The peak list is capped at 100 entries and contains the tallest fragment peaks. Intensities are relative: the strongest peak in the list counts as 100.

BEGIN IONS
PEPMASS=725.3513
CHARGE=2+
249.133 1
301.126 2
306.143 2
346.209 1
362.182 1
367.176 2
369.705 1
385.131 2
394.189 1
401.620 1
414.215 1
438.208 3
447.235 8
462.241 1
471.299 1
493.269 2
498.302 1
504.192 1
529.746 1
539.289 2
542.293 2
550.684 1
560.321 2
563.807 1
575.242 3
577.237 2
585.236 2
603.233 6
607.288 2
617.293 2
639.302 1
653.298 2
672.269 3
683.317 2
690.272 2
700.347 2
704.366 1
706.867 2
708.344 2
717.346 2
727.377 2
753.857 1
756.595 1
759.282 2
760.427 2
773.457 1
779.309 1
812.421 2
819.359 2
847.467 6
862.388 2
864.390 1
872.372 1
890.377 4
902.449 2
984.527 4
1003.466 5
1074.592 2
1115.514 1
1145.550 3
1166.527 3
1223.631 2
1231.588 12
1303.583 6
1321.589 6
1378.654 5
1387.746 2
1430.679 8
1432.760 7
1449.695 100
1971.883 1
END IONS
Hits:
* AFSC[Carbamidomethyl]HSSLIYHK (confidence 0.99)
Formula: C65H96N18O18S | Calculated monoisotopic mass: 1448.6871 Da | Error: +0.7 ppm | Matched intensity: 65% | Protein: KRAB zinc finger protein 6D (Zfp640, Q8CIP9) | Protein positions: 195-206 | Neutral mass: 1448.688 Da | Residues the ladder does not order: S7-L8
Identified fragments:
306.143 → b3+
385.131 → SC[Carbamidomethyl]H internal
414.215 → IYH internal
447.235 → y3+
560.321 → y4+
575.242 → a5+
603.233 → b5+
607.288 → y10-H2O++
690.272 → b6+
759.282 → b7-H2O+
760.427 → y6+
847.467 → y7+
862.388 → a8+
872.372 → b8-H2O+
890.377 → b8+
984.527 → y8+
1003.466 → b9+
1166.527 → b10+
1231.588 → y10+
1303.583 → b11+
1378.654 → y11+
1449.695 → precursor+

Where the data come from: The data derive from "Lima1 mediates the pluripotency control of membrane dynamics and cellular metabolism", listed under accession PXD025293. The sample is from Mus musculus. Experimental condition: treatment: proximity-dependent biotinylation of Lima1 interactors; extract: anti-biotin antibody enrichment of biotinylated peptides. For digestion, trypsin was used. Acquisition instrument: timsTOF Pro. Charge deconvolution was applied to those fragments whose charge was readable.